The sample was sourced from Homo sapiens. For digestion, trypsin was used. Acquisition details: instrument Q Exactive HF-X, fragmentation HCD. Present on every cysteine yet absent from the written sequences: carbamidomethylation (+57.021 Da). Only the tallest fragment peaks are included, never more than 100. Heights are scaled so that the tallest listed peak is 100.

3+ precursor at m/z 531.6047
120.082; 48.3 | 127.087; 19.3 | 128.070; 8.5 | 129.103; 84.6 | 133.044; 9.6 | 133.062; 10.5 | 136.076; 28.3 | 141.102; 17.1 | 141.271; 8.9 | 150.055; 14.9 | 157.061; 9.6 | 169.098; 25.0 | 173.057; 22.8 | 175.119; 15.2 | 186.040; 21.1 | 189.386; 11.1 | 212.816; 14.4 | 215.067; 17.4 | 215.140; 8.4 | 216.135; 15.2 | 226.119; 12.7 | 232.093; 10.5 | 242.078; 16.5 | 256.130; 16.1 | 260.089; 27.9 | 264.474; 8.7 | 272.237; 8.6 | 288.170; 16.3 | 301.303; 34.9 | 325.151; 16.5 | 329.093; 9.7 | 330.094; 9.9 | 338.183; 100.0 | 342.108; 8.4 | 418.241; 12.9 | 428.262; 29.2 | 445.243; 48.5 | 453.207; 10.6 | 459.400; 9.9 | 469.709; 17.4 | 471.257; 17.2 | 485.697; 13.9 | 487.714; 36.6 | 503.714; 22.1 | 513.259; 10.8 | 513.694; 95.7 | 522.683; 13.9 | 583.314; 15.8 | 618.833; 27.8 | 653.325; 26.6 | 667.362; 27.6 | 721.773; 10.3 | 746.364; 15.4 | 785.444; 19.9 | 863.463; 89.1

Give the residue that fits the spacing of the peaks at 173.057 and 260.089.
Gap of 87.032 observed, consistent with residue mass 87.032 for serine (S).

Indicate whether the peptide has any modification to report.
Yes. Modification list: deamidation on N13.

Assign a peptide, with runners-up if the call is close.
GDSPASSKPISIN(+0.98)YR
Confidence in the match: confident, 99%

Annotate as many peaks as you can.
- 136.076: Y immonium
- 173.057: b2
- 175.119: y1
- 232.093: a3
- 242.078: b3-H2O
- 256.130: int(SPA)
- 260.089: b3
- 338.183: y2
- 445.243: y12(3+)
- 453.207: y3
- 471.257: int(PASSK)
- 583.314: y10(2+)
- 618.833: y11(2+)
- 653.325: y5
- 667.362: y12(2+)
- 863.463: y7